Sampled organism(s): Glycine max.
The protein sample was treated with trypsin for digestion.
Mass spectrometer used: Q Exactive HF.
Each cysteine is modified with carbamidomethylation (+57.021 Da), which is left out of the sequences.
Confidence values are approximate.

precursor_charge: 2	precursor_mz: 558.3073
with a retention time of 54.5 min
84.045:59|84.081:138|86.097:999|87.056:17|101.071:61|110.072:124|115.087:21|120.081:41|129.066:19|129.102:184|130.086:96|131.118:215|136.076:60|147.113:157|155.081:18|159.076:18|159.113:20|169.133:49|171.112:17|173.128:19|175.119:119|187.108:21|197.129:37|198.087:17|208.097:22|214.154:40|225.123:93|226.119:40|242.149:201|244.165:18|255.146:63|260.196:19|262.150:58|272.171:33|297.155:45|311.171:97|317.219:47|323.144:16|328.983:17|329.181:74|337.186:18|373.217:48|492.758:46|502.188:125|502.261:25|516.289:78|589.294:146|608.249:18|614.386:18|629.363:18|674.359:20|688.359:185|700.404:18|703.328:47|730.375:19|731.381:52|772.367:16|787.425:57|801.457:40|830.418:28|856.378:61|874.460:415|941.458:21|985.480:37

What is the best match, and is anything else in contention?
IQSVVSETPR
Estimated confidence: 99%
Other possibilities: n/a

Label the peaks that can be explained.
mz,ion
84.045,immonium E-H2O
86.097,immonium L/I
101.071,immonium Q
159.113,SV-CO internal
175.119,y(1)
187.108,SV internal
214.154,a(2)
225.123,b(2)-NH3
242.149,b(2)
255.146,y(2)-NH3
272.171,y(2)
311.171,b(3)-H2O
329.181,b(3)
373.217,y(3)
492.758,y(9)-H2O++
502.261,y(4)
589.294,y(5)
688.359,y(6)
787.425,y(7)
874.460,y(8)

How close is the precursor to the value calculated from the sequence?
+1.6 ppm, based on a calculated m/z of 558.3064.